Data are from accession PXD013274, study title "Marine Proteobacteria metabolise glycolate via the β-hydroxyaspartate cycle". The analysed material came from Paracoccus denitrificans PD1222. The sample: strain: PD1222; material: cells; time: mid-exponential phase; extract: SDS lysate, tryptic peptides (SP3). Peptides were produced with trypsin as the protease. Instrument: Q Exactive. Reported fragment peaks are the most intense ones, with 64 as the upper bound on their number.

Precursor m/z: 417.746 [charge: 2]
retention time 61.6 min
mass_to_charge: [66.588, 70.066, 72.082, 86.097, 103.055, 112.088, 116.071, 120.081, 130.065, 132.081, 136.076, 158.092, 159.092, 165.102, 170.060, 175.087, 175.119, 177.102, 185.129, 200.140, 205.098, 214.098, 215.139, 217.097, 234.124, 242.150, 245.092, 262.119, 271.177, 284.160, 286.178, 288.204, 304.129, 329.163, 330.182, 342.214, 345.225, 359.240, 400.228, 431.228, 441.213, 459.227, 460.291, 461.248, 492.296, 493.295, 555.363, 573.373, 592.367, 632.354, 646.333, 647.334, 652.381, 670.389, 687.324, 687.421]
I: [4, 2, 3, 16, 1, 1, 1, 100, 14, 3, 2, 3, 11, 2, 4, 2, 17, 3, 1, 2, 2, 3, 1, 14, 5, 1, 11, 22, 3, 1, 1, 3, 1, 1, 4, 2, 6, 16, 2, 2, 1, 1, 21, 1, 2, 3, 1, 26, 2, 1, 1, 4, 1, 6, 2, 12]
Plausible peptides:
1) FNITAIR: 0.65
2) FNLTALR: 0.35
Mass alone cannot separate the I and L versions.
Neutral mass: 833.477 Da
Peak identities, assuming the first:
ion	m/z
y1 +R	175.12
y2 +I	288.20
y3 +A	359.24
y4 +T	460.29
y5 +I	573.37
y6 +N	687.42
b2 +FN	262.12
y1-NH3	158.09
y2-NH3	271.18
y3-NH3	342.21
y5-H2O	555.36
y6-NH3	670.39
b2-NH3	245.09
b4-NH3	459.23
a2	234.12
AI internal	185.13
IT internal	215.14
ITA internal	286.18
imm L/I	86.10
imm R-NH3	112.09
imm F	120.08